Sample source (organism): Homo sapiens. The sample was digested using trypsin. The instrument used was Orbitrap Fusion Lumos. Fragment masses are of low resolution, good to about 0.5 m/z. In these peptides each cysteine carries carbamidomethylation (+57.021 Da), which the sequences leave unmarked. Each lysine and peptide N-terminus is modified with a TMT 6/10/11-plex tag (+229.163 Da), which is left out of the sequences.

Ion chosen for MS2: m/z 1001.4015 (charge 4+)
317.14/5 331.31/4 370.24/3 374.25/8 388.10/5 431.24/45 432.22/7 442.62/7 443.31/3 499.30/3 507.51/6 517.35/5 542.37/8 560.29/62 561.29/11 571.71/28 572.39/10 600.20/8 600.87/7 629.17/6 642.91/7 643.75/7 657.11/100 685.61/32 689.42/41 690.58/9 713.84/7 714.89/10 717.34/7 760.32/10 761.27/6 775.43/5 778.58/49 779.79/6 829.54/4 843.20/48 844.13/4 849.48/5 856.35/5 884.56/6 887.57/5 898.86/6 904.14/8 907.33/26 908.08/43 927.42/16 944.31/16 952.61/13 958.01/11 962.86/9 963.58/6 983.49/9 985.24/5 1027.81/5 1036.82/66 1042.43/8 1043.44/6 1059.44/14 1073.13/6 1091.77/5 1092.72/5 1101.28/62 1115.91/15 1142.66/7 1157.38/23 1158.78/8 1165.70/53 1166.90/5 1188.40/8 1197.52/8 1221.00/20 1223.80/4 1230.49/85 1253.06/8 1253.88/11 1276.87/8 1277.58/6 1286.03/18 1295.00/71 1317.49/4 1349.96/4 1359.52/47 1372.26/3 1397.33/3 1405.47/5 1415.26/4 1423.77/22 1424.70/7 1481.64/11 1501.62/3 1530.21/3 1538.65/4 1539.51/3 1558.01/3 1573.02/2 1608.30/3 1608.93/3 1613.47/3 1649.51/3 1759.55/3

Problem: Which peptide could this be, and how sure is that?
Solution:
#1 TPQRGDEEGLGGEEEEEEEEEEEDDS[Phospho]AEEGGAAR (near certain)

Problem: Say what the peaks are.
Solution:
y3: 317.14
b1: 331.31
y4: 374.25
y5: 431.24
y5+i: 432.22
y6-H2O: 542.37
y6: 560.29
y6+i: 561.29
b8²⁺: 571.71
b9²⁺: 600.20
y12²⁺: 643.75
b10²⁺: 657.11
b11²⁺: 685.61
y7: 689.42
y7+i: 690.58
y8: 760.32
y8+i: 761.27
b13²⁺: 778.58
y9-H3PO4: 829.54
b14²⁺: 843.20
b6: 884.56
b15²⁺: 907.33
y9: 927.42
y10-H3PO4: 944.31
b17²⁺: 1036.82
y10: 1042.43
y10+i: 1043.44
y11-H3PO4: 1059.44
b18²⁺: 1101.28
b8: 1142.66
y11: 1157.38
b19²⁺: 1165.70
y12-H3PO4: 1188.40
b20-H2O²⁺: 1221.00
b20²⁺: 1230.49
b21-NH3²⁺ or b21-H2O²⁺: 1286.03
b21²⁺: 1295.00
b22²⁺: 1359.52
b23²⁺: 1423.77
b26-H3PO4²⁺: 1573.02

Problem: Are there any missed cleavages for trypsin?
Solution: The sequence shows 1: after R4.